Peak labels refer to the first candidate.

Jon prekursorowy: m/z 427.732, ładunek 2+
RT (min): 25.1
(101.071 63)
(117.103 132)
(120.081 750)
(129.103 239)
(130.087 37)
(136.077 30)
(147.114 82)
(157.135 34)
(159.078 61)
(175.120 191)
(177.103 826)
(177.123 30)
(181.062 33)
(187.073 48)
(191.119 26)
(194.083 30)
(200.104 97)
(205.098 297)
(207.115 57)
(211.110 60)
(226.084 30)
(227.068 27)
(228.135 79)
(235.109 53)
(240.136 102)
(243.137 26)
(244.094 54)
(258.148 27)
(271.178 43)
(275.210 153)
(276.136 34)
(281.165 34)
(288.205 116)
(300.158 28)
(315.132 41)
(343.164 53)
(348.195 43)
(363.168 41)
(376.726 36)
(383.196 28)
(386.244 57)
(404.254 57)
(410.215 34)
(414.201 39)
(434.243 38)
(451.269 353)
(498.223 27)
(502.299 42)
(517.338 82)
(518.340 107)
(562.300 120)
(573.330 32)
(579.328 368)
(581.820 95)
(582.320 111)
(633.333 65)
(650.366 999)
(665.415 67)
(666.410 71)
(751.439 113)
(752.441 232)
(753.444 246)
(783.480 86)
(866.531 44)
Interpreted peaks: 175.120 -> y1 +R | 288.205 -> y2 +I | 451.269 -> y3 +Y | 579.328 -> y4 +Q | 650.366 -> y5 +A | 205.098 -> b2 +GF | 276.136 -> b3 +A | 271.178 -> y2-NH3 | 434.243 -> y3-NH3 | 562.300 -> y4-NH3 | 633.333 -> y5-NH3 | 177.103 -> a2 | 200.104 -> internal AQ | 363.168 -> internal AQY | 101.071 -> imm(Q) | 120.081 -> imm(F) | 136.077 -> imm(Y)
Peptide call: GFAQYIR, 0.98
Elemental formula: C40H59N11O10 | Theoretical neutral mass: 853.4446 Da | Explained intensity: 58% | Bond coverage: 5 of 6 | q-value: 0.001 | Protein: Glycosyl transferase family 1 domain-containing protein (C3Y92_20090, A0A4P6HVN2) | Protein positions: 53-59 | Measured neutral mass: 853.449 Da
Likely co-fragmented peptide: VQDAISFIEKK [z=3] - 147.114 -> y1 | 228.135 -> b2 | 275.210 -> y2 | 343.164 -> b3 | 404.254 -> y3 | 414.201 -> b4 | 517.338 -> y4 | 751.439 -> y6

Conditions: Mid-exponential cells pelleted, sonicated, reduced (DTT), urea-denatured, acrylamide-alkylated, protein aggregation capture on magnetic beads, on-bead trypsin digestion, C8 cleanup; label-free nLC-MS/MS on Orbitrap Exploris 480. Conditions of this sample: material: cells; genotype: wild type; treatment: electron donor: methanol; dose: 20 mM; medium: sulfate basal medium with cobalt and vitamin B12; time: mid-exponential phase. The protease used was trypsin. Fragmentation by HCD; spectra measured on Orbitrap Exploris 480.